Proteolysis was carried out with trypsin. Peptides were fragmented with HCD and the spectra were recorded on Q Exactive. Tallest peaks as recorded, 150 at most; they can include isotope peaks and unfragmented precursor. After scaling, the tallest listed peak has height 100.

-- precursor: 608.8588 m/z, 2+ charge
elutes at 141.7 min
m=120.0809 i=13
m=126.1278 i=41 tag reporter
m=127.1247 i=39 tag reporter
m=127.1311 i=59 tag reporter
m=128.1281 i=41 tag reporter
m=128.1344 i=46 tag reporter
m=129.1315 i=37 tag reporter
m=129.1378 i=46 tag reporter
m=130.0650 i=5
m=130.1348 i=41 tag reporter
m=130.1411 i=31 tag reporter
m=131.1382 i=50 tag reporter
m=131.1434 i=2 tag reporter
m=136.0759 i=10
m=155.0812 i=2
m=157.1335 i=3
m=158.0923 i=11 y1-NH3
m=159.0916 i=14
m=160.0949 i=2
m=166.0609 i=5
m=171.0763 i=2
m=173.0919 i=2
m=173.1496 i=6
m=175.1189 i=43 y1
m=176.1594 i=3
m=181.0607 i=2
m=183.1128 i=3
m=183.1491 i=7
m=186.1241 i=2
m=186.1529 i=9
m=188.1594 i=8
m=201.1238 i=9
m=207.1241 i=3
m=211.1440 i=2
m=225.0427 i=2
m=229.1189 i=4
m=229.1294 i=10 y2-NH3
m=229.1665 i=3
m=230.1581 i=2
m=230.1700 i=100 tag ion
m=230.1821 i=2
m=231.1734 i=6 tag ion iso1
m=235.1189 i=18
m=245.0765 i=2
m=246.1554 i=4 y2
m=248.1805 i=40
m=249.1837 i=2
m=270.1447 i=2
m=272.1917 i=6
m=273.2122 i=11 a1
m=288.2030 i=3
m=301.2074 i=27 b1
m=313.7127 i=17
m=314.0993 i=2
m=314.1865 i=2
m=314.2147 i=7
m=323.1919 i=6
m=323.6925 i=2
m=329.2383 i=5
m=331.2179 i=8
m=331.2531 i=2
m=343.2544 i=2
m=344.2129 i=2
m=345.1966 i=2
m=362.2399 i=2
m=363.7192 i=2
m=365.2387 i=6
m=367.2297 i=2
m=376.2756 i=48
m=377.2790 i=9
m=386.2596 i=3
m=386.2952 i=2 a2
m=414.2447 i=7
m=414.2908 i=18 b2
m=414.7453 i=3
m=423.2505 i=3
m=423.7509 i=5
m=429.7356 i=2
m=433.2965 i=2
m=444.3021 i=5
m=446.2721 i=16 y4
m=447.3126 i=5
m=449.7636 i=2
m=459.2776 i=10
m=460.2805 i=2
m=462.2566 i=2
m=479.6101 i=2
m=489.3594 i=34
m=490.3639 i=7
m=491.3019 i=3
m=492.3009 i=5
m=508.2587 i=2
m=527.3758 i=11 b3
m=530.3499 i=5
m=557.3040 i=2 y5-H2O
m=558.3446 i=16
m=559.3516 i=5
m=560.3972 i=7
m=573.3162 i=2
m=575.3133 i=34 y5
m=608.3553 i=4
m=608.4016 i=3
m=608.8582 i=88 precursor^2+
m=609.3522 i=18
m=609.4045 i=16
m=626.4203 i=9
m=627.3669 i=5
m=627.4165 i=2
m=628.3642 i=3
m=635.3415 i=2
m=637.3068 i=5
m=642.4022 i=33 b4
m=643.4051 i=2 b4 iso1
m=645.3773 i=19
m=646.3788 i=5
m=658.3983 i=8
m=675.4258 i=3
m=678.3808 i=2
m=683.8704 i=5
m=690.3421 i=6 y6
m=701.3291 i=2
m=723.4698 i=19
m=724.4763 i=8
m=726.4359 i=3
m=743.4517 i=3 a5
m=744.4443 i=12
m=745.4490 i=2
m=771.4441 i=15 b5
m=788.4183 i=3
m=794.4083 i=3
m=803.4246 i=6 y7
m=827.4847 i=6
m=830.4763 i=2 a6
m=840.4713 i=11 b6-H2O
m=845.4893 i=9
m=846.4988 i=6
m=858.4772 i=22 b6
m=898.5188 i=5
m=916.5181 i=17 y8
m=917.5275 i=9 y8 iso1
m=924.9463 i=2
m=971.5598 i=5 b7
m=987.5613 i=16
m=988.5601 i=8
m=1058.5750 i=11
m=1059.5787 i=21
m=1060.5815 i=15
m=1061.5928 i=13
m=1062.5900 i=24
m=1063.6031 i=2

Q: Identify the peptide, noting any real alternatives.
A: (tmt)-ALLDESLAR, probability 0.99

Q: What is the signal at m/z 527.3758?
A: m/z 527.3758 is labelled b3, which refers to the first 3 residues (ALL), charge 1+.

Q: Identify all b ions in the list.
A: b1, b2, b3, b4, b5, b6 and b7.